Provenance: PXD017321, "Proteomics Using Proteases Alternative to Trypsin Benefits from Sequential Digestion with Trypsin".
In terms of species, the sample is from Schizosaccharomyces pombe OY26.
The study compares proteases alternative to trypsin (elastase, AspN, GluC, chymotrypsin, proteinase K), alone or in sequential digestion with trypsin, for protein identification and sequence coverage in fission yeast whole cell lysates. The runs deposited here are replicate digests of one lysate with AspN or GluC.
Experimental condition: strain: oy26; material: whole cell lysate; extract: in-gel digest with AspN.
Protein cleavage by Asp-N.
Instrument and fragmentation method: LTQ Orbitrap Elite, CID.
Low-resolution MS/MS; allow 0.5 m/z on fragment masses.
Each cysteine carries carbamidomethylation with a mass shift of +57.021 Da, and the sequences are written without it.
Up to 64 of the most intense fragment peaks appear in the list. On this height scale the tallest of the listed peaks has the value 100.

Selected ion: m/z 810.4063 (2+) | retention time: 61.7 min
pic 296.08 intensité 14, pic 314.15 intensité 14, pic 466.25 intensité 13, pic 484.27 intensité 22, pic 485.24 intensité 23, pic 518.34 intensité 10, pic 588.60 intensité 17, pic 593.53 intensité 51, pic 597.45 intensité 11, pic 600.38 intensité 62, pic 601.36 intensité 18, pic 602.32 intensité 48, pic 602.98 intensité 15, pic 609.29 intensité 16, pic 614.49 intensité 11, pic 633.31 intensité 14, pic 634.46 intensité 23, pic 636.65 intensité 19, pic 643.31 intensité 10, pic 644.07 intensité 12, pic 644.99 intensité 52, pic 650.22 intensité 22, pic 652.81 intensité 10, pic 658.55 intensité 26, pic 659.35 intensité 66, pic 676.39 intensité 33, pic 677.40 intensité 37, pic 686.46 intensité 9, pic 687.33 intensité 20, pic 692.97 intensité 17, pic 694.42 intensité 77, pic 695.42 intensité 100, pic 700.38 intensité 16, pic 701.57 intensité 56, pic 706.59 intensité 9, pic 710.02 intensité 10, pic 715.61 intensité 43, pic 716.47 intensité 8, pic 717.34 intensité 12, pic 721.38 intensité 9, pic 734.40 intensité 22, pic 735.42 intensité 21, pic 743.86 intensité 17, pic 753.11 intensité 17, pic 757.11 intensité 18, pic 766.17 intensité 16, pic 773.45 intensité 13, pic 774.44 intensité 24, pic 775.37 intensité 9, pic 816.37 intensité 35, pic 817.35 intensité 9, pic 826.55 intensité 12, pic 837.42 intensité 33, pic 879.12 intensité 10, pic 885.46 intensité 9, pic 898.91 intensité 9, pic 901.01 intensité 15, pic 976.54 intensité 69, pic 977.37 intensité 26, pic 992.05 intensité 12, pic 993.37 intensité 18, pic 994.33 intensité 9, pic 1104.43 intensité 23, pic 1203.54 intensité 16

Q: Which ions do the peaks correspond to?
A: b(4) = 485.24 | b(5) = 600.38 | b(5)+i = 601.36 | b(10)(2+) = 602.32 | b(6) = 687.33 | b(12)(2+) = 715.61 | y(13)(2+) = 753.11 | b(7) = 816.37 | b(7)+i = 817.35 | b(8) = 976.54 | b(8)+i = 977.37 | b(9) = 1104.43 | b(10) = 1203.54

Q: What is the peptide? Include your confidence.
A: DRVNDSECKVIITA - almost certain, 99%